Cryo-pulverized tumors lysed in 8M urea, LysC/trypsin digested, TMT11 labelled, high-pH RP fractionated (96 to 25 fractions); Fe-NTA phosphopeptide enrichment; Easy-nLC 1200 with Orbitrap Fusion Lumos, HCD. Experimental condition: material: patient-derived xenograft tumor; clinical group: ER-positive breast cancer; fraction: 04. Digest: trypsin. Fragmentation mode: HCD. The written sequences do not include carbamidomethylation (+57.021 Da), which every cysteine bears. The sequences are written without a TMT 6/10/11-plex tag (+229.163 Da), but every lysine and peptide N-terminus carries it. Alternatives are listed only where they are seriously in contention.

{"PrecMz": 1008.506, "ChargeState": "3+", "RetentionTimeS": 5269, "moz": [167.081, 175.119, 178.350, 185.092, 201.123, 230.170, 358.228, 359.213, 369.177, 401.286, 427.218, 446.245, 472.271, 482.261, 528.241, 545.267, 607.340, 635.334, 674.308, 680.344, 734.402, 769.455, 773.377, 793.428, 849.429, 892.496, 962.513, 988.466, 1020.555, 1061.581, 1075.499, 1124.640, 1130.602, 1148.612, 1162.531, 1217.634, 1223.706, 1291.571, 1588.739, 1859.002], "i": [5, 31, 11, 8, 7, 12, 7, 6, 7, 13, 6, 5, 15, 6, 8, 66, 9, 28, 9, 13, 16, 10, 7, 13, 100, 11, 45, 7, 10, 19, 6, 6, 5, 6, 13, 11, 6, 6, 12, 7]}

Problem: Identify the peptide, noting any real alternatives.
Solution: QNYVDLVSSLSPSLESSSQVEPGTDR (very high, 99%)

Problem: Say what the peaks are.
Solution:
849.429,b5
545.267,y5
962.513,b6
175.119,y1
635.334,b3
1061.581,b7
734.402,b4
472.271,b2
1162.531,y11
230.170,whole tag
1588.739,y15
1217.634,b9-18
674.308,y6
607.340,a3
528.241,y5-17
185.092,int(SP)
201.123,int(SL)
988.466,y9
358.228,b1
773.377,y7
1291.571,y12
1148.612,b8
427.218,int(PSLE)
1075.499,y10
1130.602,b8-18
167.081,int(SP-18)

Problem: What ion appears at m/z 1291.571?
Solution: Ion: y12. m/z: 1291.571. Corresponds to the last 12 residues (ESSSQVEPGTDR), charge 1+.

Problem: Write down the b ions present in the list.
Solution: b1, b2, b3, b4, b5, b6, b7 and b8.

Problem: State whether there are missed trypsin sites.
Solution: Zero missed sites.